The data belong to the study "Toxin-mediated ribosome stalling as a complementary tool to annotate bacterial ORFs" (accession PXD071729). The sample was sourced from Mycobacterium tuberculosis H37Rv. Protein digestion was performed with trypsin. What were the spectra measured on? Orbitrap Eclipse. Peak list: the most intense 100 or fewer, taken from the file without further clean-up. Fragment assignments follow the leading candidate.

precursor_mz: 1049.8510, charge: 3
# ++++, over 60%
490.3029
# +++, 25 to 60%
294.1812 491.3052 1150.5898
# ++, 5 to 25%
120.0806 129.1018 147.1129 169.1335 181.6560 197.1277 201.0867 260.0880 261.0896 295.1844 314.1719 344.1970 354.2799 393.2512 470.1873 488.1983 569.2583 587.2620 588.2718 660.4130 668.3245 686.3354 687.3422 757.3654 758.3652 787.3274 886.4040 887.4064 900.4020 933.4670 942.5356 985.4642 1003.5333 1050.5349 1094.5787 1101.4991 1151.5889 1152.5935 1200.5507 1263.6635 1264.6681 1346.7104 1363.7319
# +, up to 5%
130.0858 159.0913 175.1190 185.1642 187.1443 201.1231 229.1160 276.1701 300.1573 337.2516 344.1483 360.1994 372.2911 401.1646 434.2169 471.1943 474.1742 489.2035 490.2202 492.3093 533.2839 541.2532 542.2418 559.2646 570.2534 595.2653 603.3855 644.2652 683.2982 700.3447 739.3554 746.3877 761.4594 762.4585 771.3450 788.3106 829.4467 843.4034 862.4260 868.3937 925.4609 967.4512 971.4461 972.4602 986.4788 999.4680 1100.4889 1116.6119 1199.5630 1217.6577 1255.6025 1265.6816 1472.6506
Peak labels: y1 at 147.1129; y2 at 294.1812; y3 at 393.2512; y3++ at 197.1277; y4 at 490.3029; y5 at 603.3855; y6 at 660.4130; y7 at 761.4594; y10 at 1150.5898; y11 at 1263.6635; y13++ at 746.3877; b3 at 260.0880; b5 at 488.1983; b6 at 587.2620; b7 at 686.3354; b8 at 757.3654; b9 at 886.4040; b10 at 985.4642; b11 at 1100.4889; b14 at 1472.6506; y1-H2O at 129.1018; y1-NH3 at 130.0858; y2-H2O at 276.1701; y15-H2O++ at 829.4467; b5-H2O at 470.1873; b6-H2O at 569.2583; b7-H2O at 668.3245; b8-H2O at 739.3554; b9-H2O at 868.3937; internal-AE at 201.0867; internal-DL-CO at 201.1231; internal-DL at 229.1160; internal-VAE at 300.1573; internal-DVV at 314.1719; internal-PVF at 344.1970; internal-GDLD at 401.1646; imm F at 120.0806; imm W at 159.0913; y2 isotope at 295.1844; b5-H2O isotope at 471.1943; b5 isotope at 489.2035; y4 isotope at 491.3052; y4 2nd isotope at 492.3093; b7 isotope at 687.3422; b8 isotope at 758.3652; y7 isotope at 762.4585; b9 isotope at 887.4064; b11 isotope at 1101.4991; y10 isotope at 1151.5889; y10 2nd isotope at 1152.5935; y11 isotope at 1264.6681; y11 2nd isotope at 1265.6816
Call: SGDLDVVAEVDDEQIAEVLGNW[+31.9898]TGIPVFK, 85%
Modified residues: dioxidation on W22
Calculated monoisotopic mass: 3146.5296 Da
Explained intensity: 70%
Backbone bonds with an ion: 19 of 28
Protein match: ATP-dependent Clp protease ATP-binding subunit ClpC1 (clpC1, P9WPC9)
Observed mass: 3146.531 Da